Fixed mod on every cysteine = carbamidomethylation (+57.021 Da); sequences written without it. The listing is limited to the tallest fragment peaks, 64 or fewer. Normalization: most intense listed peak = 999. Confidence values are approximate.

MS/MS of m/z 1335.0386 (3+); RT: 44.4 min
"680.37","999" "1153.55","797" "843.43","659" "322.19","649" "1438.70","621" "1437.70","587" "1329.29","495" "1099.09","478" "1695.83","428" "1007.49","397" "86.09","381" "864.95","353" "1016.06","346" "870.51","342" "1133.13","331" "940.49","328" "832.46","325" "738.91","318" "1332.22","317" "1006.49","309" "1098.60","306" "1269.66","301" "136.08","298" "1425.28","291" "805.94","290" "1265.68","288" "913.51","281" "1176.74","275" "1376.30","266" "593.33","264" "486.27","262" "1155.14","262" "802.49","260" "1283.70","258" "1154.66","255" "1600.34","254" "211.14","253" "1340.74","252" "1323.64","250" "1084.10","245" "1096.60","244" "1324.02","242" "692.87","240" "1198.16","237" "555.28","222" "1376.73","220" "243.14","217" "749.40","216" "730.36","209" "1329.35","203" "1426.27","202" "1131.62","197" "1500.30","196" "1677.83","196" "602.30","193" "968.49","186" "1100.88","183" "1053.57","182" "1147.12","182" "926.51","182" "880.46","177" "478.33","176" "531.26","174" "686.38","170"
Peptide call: APNYRQPIIISIMLQLSQQLSGINAVFYYSTGIFR as its M+1 isotope (35%); APNYRQPIIISIMLQLSQQLSGIN(deam)AVFYYSTGIFR (20%); APNYRQPIIISIMLQLSQ(deam)QLSGINAVFYYSTGIFR (15%); APNYRQPIIISIMLQLSQQ(deam)LSGINAVFYYSTGIFR (5%)
Neutral mass: 4002.094 Da (M+1 peak)
Annotation for the first candidate:
mz,ion
322.19,y2
593.33,y5
680.37,y6
843.43,y7
1006.49,y8
1153.55,y9
1323.64,y11
1437.70,y12
968.49,y17 2+
602.30,b5
730.36,b6
940.49,b8
1053.57,b9
749.40,b13 2+
805.94,b14 2+
926.51,b16 2+
1198.16,b21 2+
1425.28,b26 2+
1677.83,y15-NH3
486.27,internal IMLQ
531.26,internal PNYR
86.09,imm L/I
136.08,imm Y
1007.49,y8 isotope
1438.70,y12 isotope

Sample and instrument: The material is from Equus caballus. The sample: material: spermatozoa; method: reversed-phase UHPLC, positive ESI, Q-TOF, auto MS/MS, label-free. Cleavage enzyme: trypsin. Fragmentation | CID.